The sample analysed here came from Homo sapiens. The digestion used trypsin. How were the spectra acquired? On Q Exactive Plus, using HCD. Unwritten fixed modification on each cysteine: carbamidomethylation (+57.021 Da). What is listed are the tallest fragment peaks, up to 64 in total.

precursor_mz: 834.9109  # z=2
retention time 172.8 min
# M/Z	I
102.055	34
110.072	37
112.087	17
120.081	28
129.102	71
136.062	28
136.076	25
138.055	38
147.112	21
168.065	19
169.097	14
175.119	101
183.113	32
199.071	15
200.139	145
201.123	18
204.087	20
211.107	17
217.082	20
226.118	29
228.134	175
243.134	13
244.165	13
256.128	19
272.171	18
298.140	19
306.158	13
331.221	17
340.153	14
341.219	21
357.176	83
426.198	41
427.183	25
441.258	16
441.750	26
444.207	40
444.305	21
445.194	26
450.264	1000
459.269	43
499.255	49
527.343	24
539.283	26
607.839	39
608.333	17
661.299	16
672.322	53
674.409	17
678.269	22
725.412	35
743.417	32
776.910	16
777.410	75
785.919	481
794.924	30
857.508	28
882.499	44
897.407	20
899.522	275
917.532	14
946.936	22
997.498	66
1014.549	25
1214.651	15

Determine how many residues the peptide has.
Residue count: 13.

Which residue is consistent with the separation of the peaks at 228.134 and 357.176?
The separation is 129.042, consistent with glutamate (E) at residue mass 129.043.

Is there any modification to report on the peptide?
Yes, the peptide is modified: phosphorylation on T10.

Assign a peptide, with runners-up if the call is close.
NLESIDPQFT[+79.9663]IRR
Match probability: 99%
Alternatives: none close

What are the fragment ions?
immonium E	102.055
immonium R-17	112.087
immonium F	120.081
y1	175.119
internal SI-18	183.113
internal ES-18	199.071
a2	200.139
internal SI	201.123
b2-17	211.107
internal ES	217.082
internal PQ	226.118
b2	228.134
internal LE	243.134
y2	331.221
b3-17	340.153
b3	357.176
b4-18	426.198
b4-17	427.183
b4	444.207
y3	444.305
internal ESID	445.194
y7-98^2	450.264
y7^2	499.255
y4-98	527.343
b5-18	539.283
y10-98^2	607.839
b6	672.322
y5-98	674.409
precursor-98^2	785.919
y7-98	899.522
y7	997.498
y8-98	1014.549
y10-98	1214.651

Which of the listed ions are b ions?
b2, b3, b4 and b6.